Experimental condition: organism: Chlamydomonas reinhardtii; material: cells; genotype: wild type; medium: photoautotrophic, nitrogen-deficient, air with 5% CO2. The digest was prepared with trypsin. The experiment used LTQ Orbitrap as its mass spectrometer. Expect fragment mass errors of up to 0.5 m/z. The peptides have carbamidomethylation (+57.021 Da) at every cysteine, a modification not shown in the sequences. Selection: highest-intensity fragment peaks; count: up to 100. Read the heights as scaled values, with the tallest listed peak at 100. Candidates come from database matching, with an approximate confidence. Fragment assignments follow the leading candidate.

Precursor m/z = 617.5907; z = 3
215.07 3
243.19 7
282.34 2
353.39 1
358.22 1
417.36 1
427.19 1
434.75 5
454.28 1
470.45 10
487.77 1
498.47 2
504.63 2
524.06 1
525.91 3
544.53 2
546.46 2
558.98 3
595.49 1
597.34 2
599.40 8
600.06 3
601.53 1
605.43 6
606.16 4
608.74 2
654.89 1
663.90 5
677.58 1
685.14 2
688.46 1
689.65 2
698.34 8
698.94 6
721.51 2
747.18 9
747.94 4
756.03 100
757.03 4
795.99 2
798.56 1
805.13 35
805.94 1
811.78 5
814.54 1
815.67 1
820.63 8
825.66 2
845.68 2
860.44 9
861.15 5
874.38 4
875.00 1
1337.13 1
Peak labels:
mz,ion
756.03,y13-H3PO4^2
805.13,y13^2
470.45,y8^2
747.18,y12^2
860.44,y14-H2O^2
820.63,y14-H3PO4^2
599.40,y10^2
698.34,y12-H3PO4^2
243.19,b2
434.75,y7^2
525.91,y9-H2O^2
685.14,b6-H3PO4
Peptide: LEDS[Phospho]EEEAYGGYRPR (0.99)
Modifications: phosphorylation on S4; Theoretical neutral mass: 1849.7520 Da; Share of listed intensity explained: 69%; Backbone bonds with an ion: 5 of 14; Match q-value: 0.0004; Order taken from the database: L1-E2, S4-E5, Y9-R15